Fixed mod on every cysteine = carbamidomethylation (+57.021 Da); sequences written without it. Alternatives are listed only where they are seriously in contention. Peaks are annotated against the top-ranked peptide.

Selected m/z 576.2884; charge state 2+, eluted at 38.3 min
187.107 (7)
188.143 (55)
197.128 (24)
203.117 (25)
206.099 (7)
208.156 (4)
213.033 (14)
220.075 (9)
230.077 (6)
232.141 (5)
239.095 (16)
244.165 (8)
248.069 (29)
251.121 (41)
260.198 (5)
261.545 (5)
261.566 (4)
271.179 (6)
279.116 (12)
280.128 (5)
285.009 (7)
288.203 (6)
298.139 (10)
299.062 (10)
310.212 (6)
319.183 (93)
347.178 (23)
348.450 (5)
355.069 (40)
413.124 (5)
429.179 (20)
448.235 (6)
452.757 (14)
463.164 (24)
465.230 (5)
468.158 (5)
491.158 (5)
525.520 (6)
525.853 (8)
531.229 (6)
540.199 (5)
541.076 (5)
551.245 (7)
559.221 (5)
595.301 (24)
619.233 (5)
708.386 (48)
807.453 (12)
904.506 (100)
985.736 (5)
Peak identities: 448.24 -> y3 +ICR | 595.30 -> y4 +F | 708.39 -> y5 +I | 807.45 -> y6 +V | 904.51 -> y7 +P | 452.76 -> y7++ | 248.07 -> b2 +SC | 220.08 -> a2 | 310.21 -> int PVI
Leading candidate: SCPVIFICR (near certain)
PTMs: only the fixed ones; Molecular formula: C50H82N14O13S2; Theoretical neutral mass: 1150.5627 Da; Explained intensity: 31%; Cleavages seen: 5 of 8; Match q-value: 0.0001; Protein: 2-oxoisovalerate dehydrogenase subunit alpha (CTHT_0043530, G0S8V2); Position in protein: 268-276; Organism: Chaetomium thermophilum; Observed mass: 1150.562 Da

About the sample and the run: The sample analysed here came from Thermochaetoides thermophila. Sample conditions: material: purified mitochondrial complex I. Proteins were proteolysed with trypsin. How were the spectra acquired? On Orbitrap Fusion Lumos, using HCD.